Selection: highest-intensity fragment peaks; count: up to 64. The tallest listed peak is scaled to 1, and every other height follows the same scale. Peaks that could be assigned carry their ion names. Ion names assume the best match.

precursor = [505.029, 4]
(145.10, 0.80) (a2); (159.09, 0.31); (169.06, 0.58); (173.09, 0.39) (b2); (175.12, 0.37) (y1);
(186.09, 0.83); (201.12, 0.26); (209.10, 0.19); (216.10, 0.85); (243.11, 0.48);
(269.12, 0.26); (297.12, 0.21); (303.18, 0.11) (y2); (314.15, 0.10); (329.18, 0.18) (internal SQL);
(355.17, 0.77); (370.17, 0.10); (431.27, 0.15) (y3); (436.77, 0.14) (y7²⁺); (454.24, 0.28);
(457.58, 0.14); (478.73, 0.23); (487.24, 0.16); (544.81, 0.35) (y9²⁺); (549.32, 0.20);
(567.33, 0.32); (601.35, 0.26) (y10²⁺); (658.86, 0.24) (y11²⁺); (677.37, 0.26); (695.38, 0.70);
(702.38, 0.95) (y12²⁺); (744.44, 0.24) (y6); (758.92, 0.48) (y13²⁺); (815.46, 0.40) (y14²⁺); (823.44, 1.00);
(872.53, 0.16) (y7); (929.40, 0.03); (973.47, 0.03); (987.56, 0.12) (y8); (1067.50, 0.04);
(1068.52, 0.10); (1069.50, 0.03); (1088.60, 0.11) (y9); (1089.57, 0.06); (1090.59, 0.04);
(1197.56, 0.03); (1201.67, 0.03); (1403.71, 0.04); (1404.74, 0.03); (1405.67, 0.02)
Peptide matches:
1. TASQLLSDLTDKEALKQR - high
Mods: none
Chemical formula: C85H149N25O31
Bonds covered: 13 of 17
Source protein: DNA repair protein RAD50 (Rad50, P70388)
Protein positions: 410-427

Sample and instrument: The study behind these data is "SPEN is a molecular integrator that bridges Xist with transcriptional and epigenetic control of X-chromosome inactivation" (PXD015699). The origin of the sample is Mus musculus. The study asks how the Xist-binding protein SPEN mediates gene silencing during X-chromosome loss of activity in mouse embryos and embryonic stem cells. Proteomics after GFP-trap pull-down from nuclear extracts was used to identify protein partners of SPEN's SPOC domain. Conditions of this sample: material: nuclear extract; extract: GFP-trap immunoprecipitate. Peptides were produced with trypsin as the protease. Instrument: Q Exactive HF-X, HCD.